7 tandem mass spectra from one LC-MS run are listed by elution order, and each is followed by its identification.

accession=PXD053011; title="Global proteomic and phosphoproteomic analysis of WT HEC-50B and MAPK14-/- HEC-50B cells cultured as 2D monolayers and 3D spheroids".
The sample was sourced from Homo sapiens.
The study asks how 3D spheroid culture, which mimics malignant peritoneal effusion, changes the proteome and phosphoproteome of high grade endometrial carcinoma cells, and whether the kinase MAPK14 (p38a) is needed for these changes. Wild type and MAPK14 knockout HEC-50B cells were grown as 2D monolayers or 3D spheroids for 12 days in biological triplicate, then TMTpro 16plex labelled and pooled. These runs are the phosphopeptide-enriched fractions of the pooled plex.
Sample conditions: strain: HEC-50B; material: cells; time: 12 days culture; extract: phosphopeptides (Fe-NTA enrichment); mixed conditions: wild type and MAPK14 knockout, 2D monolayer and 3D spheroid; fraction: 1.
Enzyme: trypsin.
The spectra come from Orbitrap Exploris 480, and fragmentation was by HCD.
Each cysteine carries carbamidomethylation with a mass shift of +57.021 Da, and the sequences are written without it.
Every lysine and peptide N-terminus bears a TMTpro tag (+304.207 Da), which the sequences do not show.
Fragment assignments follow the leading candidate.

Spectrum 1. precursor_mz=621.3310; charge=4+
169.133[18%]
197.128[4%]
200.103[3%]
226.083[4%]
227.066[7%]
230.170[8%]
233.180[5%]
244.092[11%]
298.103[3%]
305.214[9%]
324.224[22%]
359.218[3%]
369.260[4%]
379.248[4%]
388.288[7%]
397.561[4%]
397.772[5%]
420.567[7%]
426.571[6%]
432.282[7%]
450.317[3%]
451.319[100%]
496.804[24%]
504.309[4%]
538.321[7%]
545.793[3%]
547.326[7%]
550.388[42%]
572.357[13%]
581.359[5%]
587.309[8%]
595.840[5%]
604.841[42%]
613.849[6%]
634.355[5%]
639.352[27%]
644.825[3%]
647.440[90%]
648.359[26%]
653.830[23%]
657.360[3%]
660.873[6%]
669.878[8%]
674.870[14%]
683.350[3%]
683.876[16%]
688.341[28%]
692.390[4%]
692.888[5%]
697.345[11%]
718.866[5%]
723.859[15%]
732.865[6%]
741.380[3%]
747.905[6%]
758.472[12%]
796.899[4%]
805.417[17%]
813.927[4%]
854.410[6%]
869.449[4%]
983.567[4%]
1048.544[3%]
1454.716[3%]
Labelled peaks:
y(1): 451.319
y(2): 550.388
y(3): 647.440
y(3)++: 324.224
b(1)++: 369.260
b(2)++: 397.772
b(4)++: 545.793
b(6)++: 653.830
b(7)++: 697.345
b(8)++: 732.865
b(9)++: 796.899
b(10)++: 854.410
y(4)-NH3: 758.472
b(3)-H3PO4++: 432.282
b(4)-H3PO4++: 496.804
b(5)-H3PO4++: 547.326
b(5)-H2O++: 587.309
b(6)-H3PO4++: 604.841
b(6)-H2O++: 644.825
b(7)-H3PO4++: 648.359
b(7)-H2O++: 688.341
b(8)-H3PO4++: 683.876
b(8)-H2O++: 723.859
b(9)-H3PO4++: 747.905
b(10)-H3PO4++: 805.417
b(11)-H3PO4++: 869.449
internal PV-CO: 169.133
internal PV: 197.128
internal AQ: 200.103
internal QD: 244.092
intact tag: 305.214
ID: KGS[Phospho]ETDSAQDQPVK
Confidence: very strong, 99%
Share of listed intensity explained: 74%; From protein: Glycylpeptide N-tetradecanoyltransferase 1 (NMT1, P30419); Location: 67-80

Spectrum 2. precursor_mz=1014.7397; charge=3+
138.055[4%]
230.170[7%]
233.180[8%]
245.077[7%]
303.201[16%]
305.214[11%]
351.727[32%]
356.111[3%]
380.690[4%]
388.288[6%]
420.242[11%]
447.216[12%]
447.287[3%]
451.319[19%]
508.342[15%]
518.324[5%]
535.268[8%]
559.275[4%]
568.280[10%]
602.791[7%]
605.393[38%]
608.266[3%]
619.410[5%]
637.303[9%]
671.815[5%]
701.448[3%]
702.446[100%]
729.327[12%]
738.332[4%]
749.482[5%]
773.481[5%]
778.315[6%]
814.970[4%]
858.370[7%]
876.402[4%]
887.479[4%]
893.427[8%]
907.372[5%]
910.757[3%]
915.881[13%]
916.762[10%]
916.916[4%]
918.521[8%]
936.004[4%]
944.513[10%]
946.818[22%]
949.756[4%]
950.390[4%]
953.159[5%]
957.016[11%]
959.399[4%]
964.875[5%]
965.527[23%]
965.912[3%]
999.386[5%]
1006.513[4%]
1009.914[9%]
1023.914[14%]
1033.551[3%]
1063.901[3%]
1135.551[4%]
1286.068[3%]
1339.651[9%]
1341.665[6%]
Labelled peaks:
y(1): 451.319
y(2): 508.342
y(3): 605.393
y(3)++: 303.201
y(4): 702.446
y(4)++: 351.727
y(6): 918.521
y(7): 1033.551
b(1): 420.242
b(2): 535.268
b(5): 893.427
b(5)++: 447.216
b(6): 1006.513
b(7): 1135.551
b(7)++: 568.280
b(5)-NH3: 876.402
b(7)-H2O++: 559.275
b(8)-H3PO4++: 602.791
internal DE: 245.077
intact tag: 305.214
ID: DDRSDIES[Phospho]S[Phospho]S[Phospho]DEEDSEPPGK
Confidence: strong, 95%
Share of listed intensity explained: 52%; From protein: Ceramide synthase 6 (CERS6, Q6ZMG9); Location: 338-357

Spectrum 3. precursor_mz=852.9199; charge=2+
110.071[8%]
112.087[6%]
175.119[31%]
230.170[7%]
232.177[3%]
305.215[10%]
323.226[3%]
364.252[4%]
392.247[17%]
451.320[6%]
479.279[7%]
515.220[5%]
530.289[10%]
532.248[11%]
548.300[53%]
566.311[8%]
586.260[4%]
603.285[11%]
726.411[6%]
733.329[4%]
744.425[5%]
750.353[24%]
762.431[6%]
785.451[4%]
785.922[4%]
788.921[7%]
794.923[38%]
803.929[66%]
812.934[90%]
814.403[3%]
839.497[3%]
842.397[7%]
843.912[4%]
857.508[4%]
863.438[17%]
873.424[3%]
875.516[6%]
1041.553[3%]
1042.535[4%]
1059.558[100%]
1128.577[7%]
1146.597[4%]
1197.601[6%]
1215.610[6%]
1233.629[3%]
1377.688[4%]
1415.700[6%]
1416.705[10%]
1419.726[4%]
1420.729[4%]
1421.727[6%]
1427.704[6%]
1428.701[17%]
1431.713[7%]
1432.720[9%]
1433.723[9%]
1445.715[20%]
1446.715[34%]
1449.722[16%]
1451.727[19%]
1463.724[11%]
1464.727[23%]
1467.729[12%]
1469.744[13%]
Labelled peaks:
y(1): 175.119
y(5): 532.248
y(6): 603.285
y(7): 750.353
y(8): 863.438
y(10): 1059.558
b(1): 392.247
b(2): 479.279
b(5): 842.397
b(11): 1415.700
y(5)-NH3: 515.220
y(6)-NH3: 586.260
y(7)-NH3: 733.329
y(10)-H2O: 1041.553
y(10)-NH3: 1042.535
y(11)-H3PO4: 1128.577
y(12)-H3PO4: 1215.610
b(3)-H3PO4: 548.300
b(5)-H3PO4: 744.425
b(6)-H3PO4: 857.508
a(1): 364.252
a(5): 814.403
parent-H3PO4++: 803.929
parent-H2O++: 843.912
Imm-R-NH3: 112.087
intact tag: 305.215
b(11) isotope: 1416.705
ID: SSS[Phospho]PVIFAGGQDR
Confidence: very strong, 98%
Share of listed intensity explained: 50%; From protein: Poly(rC)-binding protein 2 (PCBP2, Q15366); Location: 187-199

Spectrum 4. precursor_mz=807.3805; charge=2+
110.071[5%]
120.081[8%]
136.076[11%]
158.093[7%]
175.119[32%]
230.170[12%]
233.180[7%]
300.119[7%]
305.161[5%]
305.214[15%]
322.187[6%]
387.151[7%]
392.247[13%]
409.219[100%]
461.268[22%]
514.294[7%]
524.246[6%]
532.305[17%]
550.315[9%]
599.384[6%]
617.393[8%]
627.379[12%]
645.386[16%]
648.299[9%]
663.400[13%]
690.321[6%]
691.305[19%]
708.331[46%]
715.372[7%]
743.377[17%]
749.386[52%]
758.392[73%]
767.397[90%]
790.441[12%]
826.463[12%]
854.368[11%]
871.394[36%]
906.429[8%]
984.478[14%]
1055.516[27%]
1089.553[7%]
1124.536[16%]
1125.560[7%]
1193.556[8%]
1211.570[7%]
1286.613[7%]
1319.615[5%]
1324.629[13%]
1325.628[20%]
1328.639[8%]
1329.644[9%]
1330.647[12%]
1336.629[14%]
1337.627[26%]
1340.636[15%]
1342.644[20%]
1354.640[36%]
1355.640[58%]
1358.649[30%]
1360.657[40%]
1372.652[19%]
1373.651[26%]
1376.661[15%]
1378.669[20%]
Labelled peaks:
y(1): 175.119
y(2): 322.187
y(3): 409.219
y(4): 524.246
y(6): 708.331
y(7): 871.394
y(8): 984.478
y(9): 1055.516
b(1): 392.247
b(5): 906.429
y(1)-NH3: 158.093
y(2)-NH3: 305.161
y(6)-H2O: 690.321
y(6)-NH3: 691.305
y(7)-NH3: 854.368
y(10)-H3PO4: 1124.536
b(2)-H3PO4: 461.268
b(3)-H3PO4: 532.305
b(4)-H3PO4: 645.386
parent-H3PO4++: 758.392
internal PSD: 300.119
internal PSDS: 387.151
Imm-F: 120.081
Imm-Y: 136.076
intact tag: 305.214
ID: SS[Phospho]AIYPSDSFR
Confidence: very strong, 99%
Share of listed intensity explained: 43%; From protein: Rho guanine nucleotide exchange factor 2 (ARHGEF2, Q92974); Location: 121-131

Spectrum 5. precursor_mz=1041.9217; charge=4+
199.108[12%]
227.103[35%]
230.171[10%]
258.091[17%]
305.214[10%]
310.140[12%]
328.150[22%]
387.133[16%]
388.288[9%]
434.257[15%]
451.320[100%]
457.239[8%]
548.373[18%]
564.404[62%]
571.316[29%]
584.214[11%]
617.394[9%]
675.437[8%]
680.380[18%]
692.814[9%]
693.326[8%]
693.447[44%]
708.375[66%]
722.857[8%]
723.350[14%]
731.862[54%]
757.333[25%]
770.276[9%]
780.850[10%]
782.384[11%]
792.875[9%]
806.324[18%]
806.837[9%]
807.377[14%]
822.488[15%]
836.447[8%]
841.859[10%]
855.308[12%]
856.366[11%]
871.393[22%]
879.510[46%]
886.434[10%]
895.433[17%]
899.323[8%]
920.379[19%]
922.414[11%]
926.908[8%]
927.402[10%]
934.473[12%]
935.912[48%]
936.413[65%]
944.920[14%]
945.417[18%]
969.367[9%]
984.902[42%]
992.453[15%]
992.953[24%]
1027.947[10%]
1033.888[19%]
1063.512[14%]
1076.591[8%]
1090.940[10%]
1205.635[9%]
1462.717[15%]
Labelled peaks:
y(1): 451.320
y(2): 564.404
y(3): 693.447
y(4): 822.488
y(5): 879.510
y(10)++: 780.850
b(1): 434.257
b(2): 571.316
b(3): 708.375
b(5): 934.473
b(6): 1063.512
y(3)-H2O: 675.437
y(7)-H3PO4: 1076.591
y(8)-H3PO4: 1205.635
y(10)-H3PO4: 1462.717
y(10)-H3PO4++: 731.862
y(11)-H3PO4++: 782.384
y(13)-H3PO4++: 895.433
y(13)-NH3++: 935.912
y(14)-NH3++: 992.453
b(12)-H3PO4++: 855.308
b(14)-H3PO4++: 969.367
b(15)-H3PO4++: 1033.888
a(3): 680.380
internal TP: 199.108
internal PE: 227.103
internal PC: 258.091
internal PET-H2O: 310.140
internal PET: 328.150
internal PCE: 387.133
intact tag: 305.214
y(13)-NH3++ isotope: 936.413
y(14)-NH3++ isotope: 992.953
ID: EHHPEEGS[Phospho]S[Phospho]GS[Phospho]EVEEIPETPCES[Phospho]QGEELK
Confidence: strong, 90%
Share of listed intensity explained: 68%; From protein: TP53-binding protein 1 (TP53BP1, Q12888); Location: 652-680

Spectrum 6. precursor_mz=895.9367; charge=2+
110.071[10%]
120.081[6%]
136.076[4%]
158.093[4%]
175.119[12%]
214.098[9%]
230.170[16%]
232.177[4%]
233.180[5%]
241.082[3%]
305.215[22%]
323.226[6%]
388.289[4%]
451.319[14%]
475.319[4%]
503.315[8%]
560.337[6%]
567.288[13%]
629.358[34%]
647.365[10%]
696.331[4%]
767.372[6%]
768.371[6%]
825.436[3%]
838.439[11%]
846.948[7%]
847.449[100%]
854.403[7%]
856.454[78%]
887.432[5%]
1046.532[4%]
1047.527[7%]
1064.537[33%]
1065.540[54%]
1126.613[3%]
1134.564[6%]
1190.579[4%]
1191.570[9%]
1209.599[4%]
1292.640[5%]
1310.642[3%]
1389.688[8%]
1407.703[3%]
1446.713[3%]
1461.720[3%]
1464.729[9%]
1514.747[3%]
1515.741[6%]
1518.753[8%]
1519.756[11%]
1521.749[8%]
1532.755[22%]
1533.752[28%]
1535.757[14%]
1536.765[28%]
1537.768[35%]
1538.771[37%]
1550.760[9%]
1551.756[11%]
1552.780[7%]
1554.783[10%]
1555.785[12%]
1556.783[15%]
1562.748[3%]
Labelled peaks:
y(1): 175.119
y(5): 567.288
y(6): 696.331
y(7): 767.372
y(8): 854.403
y(10): 1064.537
b(2): 503.315
b(3): 560.337
y(1)-NH3: 158.093
y(10)-H2O: 1046.532
y(12)-H3PO4: 1190.579
b(4)-H3PO4: 629.358
b(9)-H3PO4: 1126.613
a(2): 475.319
parent-H3PO4++: 846.948
parent-NH3++: 887.432
Imm-F: 120.081
intact tag: 305.215
ID: PTGS[Phospho]PLSAEFSGTR
Confidence: very strong, 99%
Share of listed intensity explained: 21%; From protein: Tensin-3 (TNS3, Q68CZ2); Location: 966-979

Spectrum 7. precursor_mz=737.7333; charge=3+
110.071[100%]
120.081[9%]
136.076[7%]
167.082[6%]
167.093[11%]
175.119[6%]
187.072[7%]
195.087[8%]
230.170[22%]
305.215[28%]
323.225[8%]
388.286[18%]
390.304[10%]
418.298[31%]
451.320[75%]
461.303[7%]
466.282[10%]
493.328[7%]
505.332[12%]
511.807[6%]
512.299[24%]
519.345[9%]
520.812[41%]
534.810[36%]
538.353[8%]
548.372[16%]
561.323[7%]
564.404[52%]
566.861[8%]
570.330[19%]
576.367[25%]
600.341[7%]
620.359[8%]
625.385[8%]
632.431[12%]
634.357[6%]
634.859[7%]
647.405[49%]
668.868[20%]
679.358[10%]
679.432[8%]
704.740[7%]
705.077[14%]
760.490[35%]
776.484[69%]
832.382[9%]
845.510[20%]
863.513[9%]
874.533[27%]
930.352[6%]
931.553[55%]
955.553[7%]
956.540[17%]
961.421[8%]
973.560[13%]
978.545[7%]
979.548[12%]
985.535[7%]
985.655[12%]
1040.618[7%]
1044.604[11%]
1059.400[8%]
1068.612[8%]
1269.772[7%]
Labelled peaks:
y(1): 451.320
y(2): 564.404
y(3): 679.432
y(4): 776.484
b(1): 418.298
b(2): 505.332
b(3): 576.367
b(4): 647.405
b(5): 760.490
b(6): 874.533
b(7): 931.553
b(8): 1068.612
b(8)++: 534.810
b(9)++: 570.330
b(10)++: 634.357
y(5)-H3PO4: 845.510
y(6)-H3PO4: 973.560
y(7)-H3PO4: 1044.604
b(9)-H2O++: 561.323
b(11)-H3PO4++: 668.868
a(1): 390.304
a(3): 548.372
a(8): 1040.618
parent-H3PO4+++: 704.740
internal GH-CO: 167.093
internal GH: 195.087
Imm-H: 110.071
intact tag: 305.215
b(10)++ isotope: 634.859
parent-H3PO4+++ isotope: 705.077
ID: ISAALNGHAQS[Phospho]PDIK as its M+1 isotope
Confidence: very strong, 99%
Share of listed intensity explained: 69%; From protein: Protein bicaudal C homolog 1 (BICC1, Q9H694); Location: 566-580